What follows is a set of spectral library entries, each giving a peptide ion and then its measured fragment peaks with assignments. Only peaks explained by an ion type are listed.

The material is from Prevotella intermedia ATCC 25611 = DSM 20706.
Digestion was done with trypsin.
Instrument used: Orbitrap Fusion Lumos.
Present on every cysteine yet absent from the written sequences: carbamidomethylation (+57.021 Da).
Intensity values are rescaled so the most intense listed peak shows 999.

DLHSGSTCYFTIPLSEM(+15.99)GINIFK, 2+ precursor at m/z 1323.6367
110.071/507 (H immonium), 120.081/133 (F immonium), 129.102/150 (y1-H2O), 147.113/136 (y1), 225.098/143 (int(HS)), 228.134/177 (int(IN)), 294.181/367 (y2), 348.167/248 (b3-H2O), 366.177/737 (b3), 427.219/141 (int(PLSE)),
453.210/340 (b4), 521.309/388 (y4), 579.252/133 (b6-H2O), 597.264/207 (b6), 631.278/137 (int(PLSEM(+15.99)G)), 680.301/151 (b7-H2O), 691.414/188 (y6), 774.452/162 (y7-CH4SO), 858.338/166 (b8), 990.527/174 (y9-CH4SO),
993.407/191 (a9), 1021.407/301 (b9), 1054.530/141 (y9), 1140.477/143 (a10), 1168.474/376 (b10), 1200.662/999 (y11-CH4SO), 1251.511/725 (b11-H2O), 1264.662/680 (y11), 1269.521/328 (b11), 1354.619/135 (a12),
1364.595/563 (b12-H2O), 1382.606/515 (b12)
Est. probability: 99%

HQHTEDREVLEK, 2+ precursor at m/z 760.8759
110.071/463 (H immonium), 129.102/175 (y1-H2O), 147.112/185 (y1), 248.113/153 (b2-H2O), 249.098/393 (b2-NH3), 258.145/149 (y2-H2O), 266.124/761 (b2), 276.154/66 (y2), 368.156/117 (int(HTE)), 385.172/237 (b3-H2O),
389.238/81 (y3), 488.309/84 (y4), 566.760/105 (b9²⁺), 619.310/115 (y10-H2O²⁺), 623.301/109 (b10²⁺), 628.317/128 (y10²⁺), 679.313/114 (b11-NH3²⁺), 683.340/147 (y11-H2O²⁺), 683.835/231 (y11-NH3²⁺), 687.823/265 (b11²⁺),
692.346/201 (y11²⁺), 751.871/161 (parent-H2O²⁺), 752.368/191 (parent-NH3²⁺), 773.450/139 (y6), 888.478/77 (y7), 1017.524/119 (y8), 1118.565/351 (y9), 1237.614/112 (y10-H2O), 1238.610/148 (y10-NH3), 1245.594/72 (b10),
1255.624/999 (y10)
Est. probability: 99%

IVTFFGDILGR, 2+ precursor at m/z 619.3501
86.096/240 (L/I immonium), 120.080/72 (F immonium), 175.118/47 (y1), 185.165/697 (a2), 201.123/48 (int(VT)), 213.160/341 (b2), 221.128/272 (int(TF-CO)), 232.141/44 (y2), 249.123/128 (int(TF)), 296.197/103 (b3-H2O),
314.207/108 (b3), 345.224/82 (y3), 396.192/49 (int(TFF)), 458.309/223 (y4), 630.357/477 (y6), 777.425/609 (y7), 924.494/403 (y8), 1025.542/999 (y9), 1124.607/78 (y10)
Est. probability: 99%